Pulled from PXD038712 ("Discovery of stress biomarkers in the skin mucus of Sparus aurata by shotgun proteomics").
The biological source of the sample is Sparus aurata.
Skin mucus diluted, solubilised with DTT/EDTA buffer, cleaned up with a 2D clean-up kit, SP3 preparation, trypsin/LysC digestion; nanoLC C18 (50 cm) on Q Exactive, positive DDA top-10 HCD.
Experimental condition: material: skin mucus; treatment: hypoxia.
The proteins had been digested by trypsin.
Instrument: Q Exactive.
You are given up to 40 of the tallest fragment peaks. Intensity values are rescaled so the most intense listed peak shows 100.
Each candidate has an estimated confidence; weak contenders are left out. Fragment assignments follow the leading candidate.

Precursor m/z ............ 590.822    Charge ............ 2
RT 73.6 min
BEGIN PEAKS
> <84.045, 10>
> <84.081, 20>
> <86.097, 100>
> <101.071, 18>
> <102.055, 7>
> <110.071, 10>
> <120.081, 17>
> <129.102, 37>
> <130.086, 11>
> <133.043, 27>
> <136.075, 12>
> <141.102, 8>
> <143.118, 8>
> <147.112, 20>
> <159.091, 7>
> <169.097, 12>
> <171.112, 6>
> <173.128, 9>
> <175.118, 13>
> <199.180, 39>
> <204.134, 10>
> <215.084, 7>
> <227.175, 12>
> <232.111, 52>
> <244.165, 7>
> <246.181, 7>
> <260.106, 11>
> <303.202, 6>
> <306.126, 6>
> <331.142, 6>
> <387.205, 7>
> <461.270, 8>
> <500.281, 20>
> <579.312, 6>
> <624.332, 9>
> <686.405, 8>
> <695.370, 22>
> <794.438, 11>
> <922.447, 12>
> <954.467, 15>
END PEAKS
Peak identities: 84.081 = immonium K-NH3, 86.097 = immonium L/I, 129.102 = y(1)-H2O, 130.086 = y(1)-NH3, 133.043 = immonium C(cam), 136.075 = immonium Y, 143.118 = internal-VA-CO, 147.112 = y(1), 171.112 = internal-VA, 199.180 = a(2), 204.134 = y(2), 227.175 = b(2), 232.111 = internal-C(+57.02)V-CO, 260.106 = internal-C(+57.02)V, 303.202 = y(3), 331.142 = internal-C(+57.02)VA, 387.205 = b(3), 461.270 = y(5), 624.332 = y(6), 695.370 = y(7), 794.438 = y(8), 954.467 = y(9)
Candidate: LLC(+57.02)VAYSAVGK [99%]
Explained intensity: 71%
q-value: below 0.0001
Protein: Ecm29 proteasome adaptor and scaffold (ECPAS, A0A671YEI5)
Measured neutral mass: 1179.629 Da
Order not fixed by the main ion series: S7-A8